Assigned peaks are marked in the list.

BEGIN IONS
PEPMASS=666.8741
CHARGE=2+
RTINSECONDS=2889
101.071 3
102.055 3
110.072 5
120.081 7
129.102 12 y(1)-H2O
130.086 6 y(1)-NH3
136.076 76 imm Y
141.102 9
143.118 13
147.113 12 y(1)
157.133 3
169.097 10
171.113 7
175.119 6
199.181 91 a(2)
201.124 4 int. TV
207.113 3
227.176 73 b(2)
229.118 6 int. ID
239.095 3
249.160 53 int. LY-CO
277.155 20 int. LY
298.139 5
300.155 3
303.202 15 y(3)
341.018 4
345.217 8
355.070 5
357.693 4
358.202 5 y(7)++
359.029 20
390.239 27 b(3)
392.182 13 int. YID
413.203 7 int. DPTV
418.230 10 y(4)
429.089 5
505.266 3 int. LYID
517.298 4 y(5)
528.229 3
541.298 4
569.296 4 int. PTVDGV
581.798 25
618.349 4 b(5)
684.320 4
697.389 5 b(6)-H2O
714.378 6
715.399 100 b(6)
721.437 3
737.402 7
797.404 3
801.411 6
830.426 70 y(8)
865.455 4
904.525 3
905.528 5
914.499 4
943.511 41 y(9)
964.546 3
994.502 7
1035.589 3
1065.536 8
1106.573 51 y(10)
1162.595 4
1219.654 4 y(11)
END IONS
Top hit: LLYIDPTVDGVK - very strong, 99%
Molecular formula: C62H101N13O19
Monoisotopic mass: 1331.7337 Da
Mass error: -0.0 ppm
Explained intensity: 76%
From protein: serine-type D-Ala-D-Ala carboxypeptidase (dac, Q0KEW8)
Position in protein: 223-234
Neutral mass: 1331.734 Da

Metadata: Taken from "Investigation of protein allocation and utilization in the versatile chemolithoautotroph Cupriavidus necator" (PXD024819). Species sampled: Cupriavidus necator H16. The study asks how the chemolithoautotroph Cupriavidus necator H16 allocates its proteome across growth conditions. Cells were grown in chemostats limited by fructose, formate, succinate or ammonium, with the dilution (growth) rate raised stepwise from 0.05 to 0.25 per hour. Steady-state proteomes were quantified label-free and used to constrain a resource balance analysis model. Sample conditions: strain: H16 (DSM 428); genome: GCA_000009285.2; material: whole cells; setting: chemostat steady state; medium: minimal medium, ammonium limitation (fructose carbon source); dilution rate: 0.25 per hour. The proteins underwent trypsin digestion. Instrument: Q Exactive HF; fragmentation: HCD.